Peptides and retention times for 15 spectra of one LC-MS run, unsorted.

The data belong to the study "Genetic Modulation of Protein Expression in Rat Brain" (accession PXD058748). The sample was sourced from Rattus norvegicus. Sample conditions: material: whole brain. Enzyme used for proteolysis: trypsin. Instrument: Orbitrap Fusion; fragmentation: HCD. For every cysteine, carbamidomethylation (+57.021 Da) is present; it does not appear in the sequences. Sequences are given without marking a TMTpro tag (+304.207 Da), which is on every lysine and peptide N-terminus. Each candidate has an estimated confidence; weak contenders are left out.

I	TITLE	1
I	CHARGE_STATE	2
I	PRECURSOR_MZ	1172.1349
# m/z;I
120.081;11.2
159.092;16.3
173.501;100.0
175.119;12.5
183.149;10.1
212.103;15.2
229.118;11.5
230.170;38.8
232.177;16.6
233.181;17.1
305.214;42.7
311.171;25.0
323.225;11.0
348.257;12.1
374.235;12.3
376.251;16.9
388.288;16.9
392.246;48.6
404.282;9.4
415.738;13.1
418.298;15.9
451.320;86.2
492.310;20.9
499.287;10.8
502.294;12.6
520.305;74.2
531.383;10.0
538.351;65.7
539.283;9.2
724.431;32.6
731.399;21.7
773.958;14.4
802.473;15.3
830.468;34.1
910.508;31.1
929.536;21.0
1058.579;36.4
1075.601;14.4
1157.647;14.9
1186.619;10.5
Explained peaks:
y1 451.320
y2 538.351
y3 724.431
y4 910.508
y6 1186.619
b1 392.246
b2 520.305
b4 731.399
b5 830.468
b6 929.536
b7 1058.579
b8 1157.647
b2-H2O 502.294
a2 492.310
a5 802.473
int(PN) 212.103
int(VE) 229.118
int(PNV) 311.171
int(PNVVE) 539.283
immonium F 120.081
immonium W 159.092
intact tag 305.214
Proposed peptide: SQPNVVEVFEWWSK - very high, 99%
Eluted at 99.6 min

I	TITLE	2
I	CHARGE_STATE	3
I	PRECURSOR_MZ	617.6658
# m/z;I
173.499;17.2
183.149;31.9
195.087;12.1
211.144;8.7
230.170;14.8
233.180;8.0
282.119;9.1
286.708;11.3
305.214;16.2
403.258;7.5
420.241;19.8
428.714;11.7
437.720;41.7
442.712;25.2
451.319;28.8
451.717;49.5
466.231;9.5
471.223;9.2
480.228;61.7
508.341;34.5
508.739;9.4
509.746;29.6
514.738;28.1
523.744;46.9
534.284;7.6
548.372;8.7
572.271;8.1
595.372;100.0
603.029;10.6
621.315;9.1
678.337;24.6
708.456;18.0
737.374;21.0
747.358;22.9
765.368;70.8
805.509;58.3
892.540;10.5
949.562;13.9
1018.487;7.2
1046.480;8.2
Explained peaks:
y1 451.319
y2 508.341
y3 595.372
y4 708.456
y5 805.509
y5²⁺ 403.258
y6 892.540
y7 949.562
b1 420.241
b2 534.284
b3 621.315
b4 678.337
b5 765.368
b6²⁺ 451.717
b7²⁺ 480.228
b8 1046.480
b8²⁺ 523.744
b9²⁺ 572.271
b5-H2O 747.358
b6-H2O²⁺ 442.712
b7-H2O²⁺ 471.223
b8-H2O²⁺ 514.738
a5 737.374
a8 1018.487
int(PI-CO) 183.149
int(HG) 195.087
int(PI) 211.144
int(GSH) 282.119
intact tag 305.214
Proposed peptide: DNSGSHGSPISGK - very high, 99%
Eluted at 19.2 min

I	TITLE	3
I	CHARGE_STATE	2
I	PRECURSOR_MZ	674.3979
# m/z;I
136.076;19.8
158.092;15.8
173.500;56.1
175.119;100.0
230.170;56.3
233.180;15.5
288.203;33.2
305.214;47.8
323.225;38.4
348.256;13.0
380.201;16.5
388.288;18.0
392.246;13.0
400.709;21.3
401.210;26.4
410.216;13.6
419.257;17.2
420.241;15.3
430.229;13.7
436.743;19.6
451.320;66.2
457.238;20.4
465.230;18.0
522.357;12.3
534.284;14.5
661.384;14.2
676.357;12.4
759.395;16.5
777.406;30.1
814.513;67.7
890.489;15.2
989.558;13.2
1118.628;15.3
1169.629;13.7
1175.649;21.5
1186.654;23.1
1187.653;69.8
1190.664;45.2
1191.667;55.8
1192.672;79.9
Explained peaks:
y1 175.119
y2 288.203
y8 814.513
b1 419.257
b2 534.284
b4 676.357
b5 777.406
b6 890.489
b7 989.558
y1-NH3 158.092
b5-H2O 759.395
intact tag 305.214
Proposed peptide: NDAATIVALR - very high, 99%
Eluted at 51.3 min

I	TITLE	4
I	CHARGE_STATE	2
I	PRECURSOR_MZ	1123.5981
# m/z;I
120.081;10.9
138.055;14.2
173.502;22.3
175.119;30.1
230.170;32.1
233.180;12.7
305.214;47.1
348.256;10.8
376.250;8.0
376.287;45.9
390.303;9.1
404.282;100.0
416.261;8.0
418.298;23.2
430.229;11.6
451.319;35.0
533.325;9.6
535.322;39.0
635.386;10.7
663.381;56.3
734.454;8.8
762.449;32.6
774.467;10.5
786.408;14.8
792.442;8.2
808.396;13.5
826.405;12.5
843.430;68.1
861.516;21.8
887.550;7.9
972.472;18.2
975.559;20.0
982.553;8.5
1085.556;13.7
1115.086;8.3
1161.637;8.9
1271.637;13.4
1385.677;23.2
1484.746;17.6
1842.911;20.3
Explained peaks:
y1 175.119
y3 416.261
y7 786.408
y8 843.430
y9 972.472
y10 1085.556
y11 1271.637
y12 1385.677
y13 1484.746
y16 1842.911
b1 404.282
b2 535.322
b3 663.381
b4 762.449
b5 861.516
b6 975.559
b7 1161.637
y8-NH3 826.405
a1 376.287
a3 635.386
a4 734.454
p-NH3²⁺ 1115.086
intact tag 305.214
Proposed peptide: VMQVVNWLEGPGSEQLR - very high, 99%
Eluted at 97.7 min

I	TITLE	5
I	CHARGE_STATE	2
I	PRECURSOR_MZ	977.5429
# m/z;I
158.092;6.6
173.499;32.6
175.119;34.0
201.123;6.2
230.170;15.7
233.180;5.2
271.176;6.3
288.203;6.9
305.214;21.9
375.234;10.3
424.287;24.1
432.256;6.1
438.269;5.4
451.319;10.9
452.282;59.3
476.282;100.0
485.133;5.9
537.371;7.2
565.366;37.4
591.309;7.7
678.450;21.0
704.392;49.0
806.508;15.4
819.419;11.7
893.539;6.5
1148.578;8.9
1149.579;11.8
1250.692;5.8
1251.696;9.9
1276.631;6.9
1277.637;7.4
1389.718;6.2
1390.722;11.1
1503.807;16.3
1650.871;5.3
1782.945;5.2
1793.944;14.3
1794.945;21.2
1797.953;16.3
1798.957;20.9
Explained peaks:
y1 175.119
y2 288.203
y3 375.234
y4 476.282
y5 591.309
y6 704.392
y7 819.419
y10 1148.578
y11 1276.631
y12 1389.718
b1 452.282
b2 565.366
b3 678.450
b4 806.508
b5 893.539
b8 1250.692
y1-NH3 158.092
y2-NH3 271.176
a1 424.287
a2 537.371
int(SL) 201.123
intact tag 305.214
y10 isotope 1149.579
y11 isotope 1277.637
Proposed peptide: FLLQSLEDLDTSLR - very high, 99%
Eluted at 102.3 min

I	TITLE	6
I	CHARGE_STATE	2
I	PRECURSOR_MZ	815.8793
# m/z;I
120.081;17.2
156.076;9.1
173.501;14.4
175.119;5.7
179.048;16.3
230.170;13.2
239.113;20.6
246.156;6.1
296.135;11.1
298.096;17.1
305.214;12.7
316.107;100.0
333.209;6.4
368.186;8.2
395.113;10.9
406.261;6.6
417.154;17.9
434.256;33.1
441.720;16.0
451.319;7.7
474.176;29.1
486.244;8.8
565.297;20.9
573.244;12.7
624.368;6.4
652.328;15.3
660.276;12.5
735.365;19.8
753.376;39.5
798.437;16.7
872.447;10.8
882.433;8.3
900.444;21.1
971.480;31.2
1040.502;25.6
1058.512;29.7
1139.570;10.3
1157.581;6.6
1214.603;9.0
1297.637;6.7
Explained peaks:
y1 179.048
y2 316.107
y3 417.154
y4 474.176
y5 573.244
y6 660.276
b1 434.256
b2 565.297
b3 652.328
b4 753.376
b5 900.444
b6 971.480
b7 1058.512
b8 1157.581
b9 1214.603
y2-H2O 298.096
b4-H2O 735.365
b5-H2O 882.433
b7-H2O 1040.502
b8-H2O 1139.570
b10-H2O 1297.637
a1 406.261
a5 872.447
int(TH) 239.113
int(GTH) 296.135
immonium F 120.081
intact tag 305.214
Proposed peptide: EMSTFASVGTHC - very high, 99%
Eluted at 48.4 min

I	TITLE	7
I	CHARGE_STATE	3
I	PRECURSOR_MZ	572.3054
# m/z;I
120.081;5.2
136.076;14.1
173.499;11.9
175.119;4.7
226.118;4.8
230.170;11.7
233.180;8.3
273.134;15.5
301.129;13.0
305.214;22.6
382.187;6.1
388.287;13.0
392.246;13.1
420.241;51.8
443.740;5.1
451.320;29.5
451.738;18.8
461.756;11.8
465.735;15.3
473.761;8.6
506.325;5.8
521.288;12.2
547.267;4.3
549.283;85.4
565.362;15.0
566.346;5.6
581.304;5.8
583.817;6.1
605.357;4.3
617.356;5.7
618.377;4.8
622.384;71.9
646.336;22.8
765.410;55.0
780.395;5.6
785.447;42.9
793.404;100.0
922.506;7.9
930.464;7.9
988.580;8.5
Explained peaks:
y1 451.320
y2 565.362
y3 622.384
y4 785.447
y5 922.506
y5²⁺ 461.756
y7²⁺ 583.817
b1 420.241
b2 549.283
b3 646.336
b4 793.404
b5 930.464
b5²⁺ 465.735
b6²⁺ 547.267
y3-NH3 605.357
a1 392.246
a2 521.288
a4 765.410
int(HY-CO) 273.134
int(HY) 301.129
int(PFH) 382.187
immonium F 120.081
immonium Y 136.076
intact tag 305.214
Proposed peptide: DEPFHYGNK - very high, 99%
Eluted at 35.8 min

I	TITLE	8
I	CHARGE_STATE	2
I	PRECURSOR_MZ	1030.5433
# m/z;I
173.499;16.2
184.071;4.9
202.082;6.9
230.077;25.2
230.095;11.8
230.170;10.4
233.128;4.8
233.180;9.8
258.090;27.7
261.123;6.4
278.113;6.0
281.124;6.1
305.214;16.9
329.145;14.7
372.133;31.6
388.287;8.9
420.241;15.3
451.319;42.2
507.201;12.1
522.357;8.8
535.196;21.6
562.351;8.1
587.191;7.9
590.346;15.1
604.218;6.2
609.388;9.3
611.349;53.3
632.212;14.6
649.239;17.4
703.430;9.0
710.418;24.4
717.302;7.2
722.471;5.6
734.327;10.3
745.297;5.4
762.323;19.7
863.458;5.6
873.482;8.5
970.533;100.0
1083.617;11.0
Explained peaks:
y1 451.319
y2 522.357
y3 609.388
y4 722.471
b1 420.241
b3 590.346
b4 703.430
b5 863.458
a3 562.351
intact tag 305.214
Proposed peptide: DGLLCTGSDDLSAK - very high, 99%
Eluted at 63.6 min

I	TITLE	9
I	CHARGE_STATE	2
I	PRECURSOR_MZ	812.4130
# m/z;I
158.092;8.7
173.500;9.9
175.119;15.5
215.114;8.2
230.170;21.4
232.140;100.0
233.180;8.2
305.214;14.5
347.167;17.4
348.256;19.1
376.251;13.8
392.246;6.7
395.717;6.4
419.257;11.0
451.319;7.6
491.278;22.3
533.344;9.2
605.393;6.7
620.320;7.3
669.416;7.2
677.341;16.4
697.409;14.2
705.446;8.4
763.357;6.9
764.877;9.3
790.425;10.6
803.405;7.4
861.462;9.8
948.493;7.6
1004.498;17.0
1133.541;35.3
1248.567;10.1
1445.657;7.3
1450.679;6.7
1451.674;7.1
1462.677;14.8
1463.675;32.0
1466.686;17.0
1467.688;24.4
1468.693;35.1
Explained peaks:
y1 175.119
y2 232.140
y3 347.167
y7 763.357
y10 1004.498
y11 1133.541
y12 1248.567
b1 376.251
b2 491.278
b3 620.320
b4 677.341
b5 790.425
b6 861.462
b7 948.493
y1-NH3 158.092
y2-NH3 215.114
a1 348.256
p-H2O²⁺ 803.405
intact tag 305.214
Proposed peptide: ADEGLASLSEDGR - very high, 99%
Eluted at 43.2 min

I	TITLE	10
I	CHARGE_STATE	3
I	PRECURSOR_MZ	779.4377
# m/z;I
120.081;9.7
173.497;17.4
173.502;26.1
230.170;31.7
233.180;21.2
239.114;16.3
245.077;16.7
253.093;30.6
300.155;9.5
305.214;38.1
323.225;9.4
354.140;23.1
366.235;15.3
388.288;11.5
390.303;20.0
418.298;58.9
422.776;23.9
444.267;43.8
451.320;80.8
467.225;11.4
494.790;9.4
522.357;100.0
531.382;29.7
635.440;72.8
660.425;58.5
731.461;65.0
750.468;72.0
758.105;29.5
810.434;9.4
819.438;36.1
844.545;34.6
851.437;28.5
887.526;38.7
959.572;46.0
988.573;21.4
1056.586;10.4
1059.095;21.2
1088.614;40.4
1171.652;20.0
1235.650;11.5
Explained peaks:
y1 451.320
y2 522.357
y3 635.440
y4 750.468
y5 887.526
y5²⁺ 444.267
y6 988.573
y6²⁺ 494.790
b1 418.298
b2 531.382
b3 660.425
b4 731.461
b5 844.545
b6 959.572
b7 1088.614
b8 1235.650
b12²⁺ 851.437
b8-CH4SO 1171.652
a1 390.303
p-CH4SO³⁺ 758.105
int(TH) 239.114
int(DE) 245.077
int(HD) 253.093
int(ALD) 300.155
int(THD) 354.140
int(LTHD) 467.225
intact tag 305.214
Proposed peptide: LLEALDEM(+15.99)LTHDIAK - very high, 99%
Eluted at 101.1 min

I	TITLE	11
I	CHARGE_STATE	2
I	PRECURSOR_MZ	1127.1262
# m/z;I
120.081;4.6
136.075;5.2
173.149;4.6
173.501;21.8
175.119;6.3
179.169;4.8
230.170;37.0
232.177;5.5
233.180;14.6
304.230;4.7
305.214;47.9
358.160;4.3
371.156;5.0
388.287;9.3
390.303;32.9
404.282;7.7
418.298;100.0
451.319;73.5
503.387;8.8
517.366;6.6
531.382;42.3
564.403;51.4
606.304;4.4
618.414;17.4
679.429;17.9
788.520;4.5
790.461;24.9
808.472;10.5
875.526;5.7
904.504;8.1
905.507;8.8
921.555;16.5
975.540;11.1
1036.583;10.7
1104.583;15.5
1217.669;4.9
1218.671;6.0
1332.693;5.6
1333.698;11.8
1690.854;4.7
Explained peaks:
y1 451.319
y2 564.403
y3 679.429
y4 808.472
y5 921.555
y6 1036.583
b1 418.298
b2 531.382
b3 618.414
b5 790.461
b6 904.504
b7 975.540
b8 1104.583
b9 1217.669
b10 1332.693
a1 390.303
a2 503.387
int(EID) 358.160
intact tag 305.214
b6 isotope 905.507
b9 isotope 1218.671
Proposed peptide: LISGDNAEIDLEDLK - very high, 99%
Eluted at 92.1 min

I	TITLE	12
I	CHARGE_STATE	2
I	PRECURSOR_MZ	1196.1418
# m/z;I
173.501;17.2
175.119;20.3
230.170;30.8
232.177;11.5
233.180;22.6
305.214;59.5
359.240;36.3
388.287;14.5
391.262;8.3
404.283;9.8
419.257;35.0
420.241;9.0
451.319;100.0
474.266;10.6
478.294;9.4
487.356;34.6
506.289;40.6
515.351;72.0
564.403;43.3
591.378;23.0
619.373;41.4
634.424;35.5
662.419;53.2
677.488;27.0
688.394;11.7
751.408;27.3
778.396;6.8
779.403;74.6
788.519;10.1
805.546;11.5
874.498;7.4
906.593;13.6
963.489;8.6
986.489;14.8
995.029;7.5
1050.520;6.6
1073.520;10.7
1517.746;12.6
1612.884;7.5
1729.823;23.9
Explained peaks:
y1 451.319
y2 564.403
y3 677.488
y4 805.546
y5 906.593
y12 1612.884
b1 419.257
b2 506.289
b3 619.373
b4 779.403
b6 963.489
b7 1050.520
y4-NH3 788.519
a1 391.262
a2 478.294
a3 591.378
a4 751.408
intact tag 305.214
Proposed peptide: NSLCPSSSNSFTQLLK - very high, 99%
Eluted at 88.5 min

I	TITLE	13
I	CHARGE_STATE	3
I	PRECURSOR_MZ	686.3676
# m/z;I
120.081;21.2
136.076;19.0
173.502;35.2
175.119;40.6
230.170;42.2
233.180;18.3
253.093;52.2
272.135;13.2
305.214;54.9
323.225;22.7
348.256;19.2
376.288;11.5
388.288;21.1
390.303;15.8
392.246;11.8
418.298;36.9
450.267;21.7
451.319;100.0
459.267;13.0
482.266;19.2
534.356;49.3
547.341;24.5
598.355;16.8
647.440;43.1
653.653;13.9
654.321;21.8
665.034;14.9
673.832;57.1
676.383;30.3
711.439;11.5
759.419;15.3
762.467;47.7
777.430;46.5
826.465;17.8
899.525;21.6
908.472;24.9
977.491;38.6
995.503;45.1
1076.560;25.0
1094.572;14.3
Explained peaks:
y1 451.319
y2 598.355
y3 711.439
y4 826.465
y5²⁺ 482.266
b1 418.298
b2 547.341
b3 676.383
b4 777.430
b5 908.472
b6 995.503
b7 1094.572
b9²⁺ 673.832
y2-CH4SO 534.356
y3-CH4SO 647.440
y4-CH4SO 762.467
y5-CH4SO 899.525
y5-CH4SO²⁺ 450.267
b4-H2O 759.419
b6-H2O 977.491
b7-H2O 1076.560
a1 390.303
p-CH4SO³⁺ 665.034
int(HD) 253.093
intact tag 305.214
Proposed peptide: IEETMSVHDIM(+15.99)K - very high, 99%
Eluted at 58.5 min

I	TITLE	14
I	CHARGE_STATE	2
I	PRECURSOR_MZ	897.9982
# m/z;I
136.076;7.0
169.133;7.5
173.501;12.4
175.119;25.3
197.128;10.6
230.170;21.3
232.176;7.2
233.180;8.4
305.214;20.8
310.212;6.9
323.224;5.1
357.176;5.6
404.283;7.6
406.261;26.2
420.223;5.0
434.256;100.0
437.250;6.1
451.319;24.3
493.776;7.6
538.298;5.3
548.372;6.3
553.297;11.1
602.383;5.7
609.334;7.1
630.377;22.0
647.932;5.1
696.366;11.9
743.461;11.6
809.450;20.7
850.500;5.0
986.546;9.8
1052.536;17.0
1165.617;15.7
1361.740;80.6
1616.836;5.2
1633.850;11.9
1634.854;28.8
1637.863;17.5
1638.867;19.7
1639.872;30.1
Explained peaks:
y1 175.119
y3 437.250
y4 538.298
y5 609.334
y6 696.366
y7 809.450
y9 1052.536
y10 1165.617
y12 1361.740
b1 434.256
b3 630.377
b4 743.461
b6 986.546
y3-NH3 420.223
a1 406.261
a3 602.383
int(PV-CO) 169.133
int(PV) 197.128
int(PVL) 310.212
int(LNE) 357.176
int(PVLNE) 553.297
immonium Y 136.076
intact tag 305.214
Proposed peptide: EPVLNEISATYVR - very high, 99%
Eluted at 79.6 min

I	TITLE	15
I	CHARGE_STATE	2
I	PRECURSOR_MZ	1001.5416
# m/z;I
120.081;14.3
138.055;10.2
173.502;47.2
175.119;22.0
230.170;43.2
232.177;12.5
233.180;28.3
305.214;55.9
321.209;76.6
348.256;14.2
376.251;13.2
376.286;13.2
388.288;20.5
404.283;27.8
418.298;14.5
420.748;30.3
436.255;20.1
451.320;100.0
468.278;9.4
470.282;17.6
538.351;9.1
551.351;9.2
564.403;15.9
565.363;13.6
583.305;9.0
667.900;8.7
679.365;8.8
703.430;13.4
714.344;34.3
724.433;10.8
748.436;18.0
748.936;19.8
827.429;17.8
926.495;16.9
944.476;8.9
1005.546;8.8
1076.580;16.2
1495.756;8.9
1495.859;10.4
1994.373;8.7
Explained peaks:
y1 451.320
y2 564.403
y3 724.433
y6 1005.546
y7 1076.580
b1 436.255
b3 714.344
b4 827.429
b5 926.495
intact tag 305.214
Proposed peptide: MYDLVAGSHCLK - very high, 99%
Eluted at 71.3 min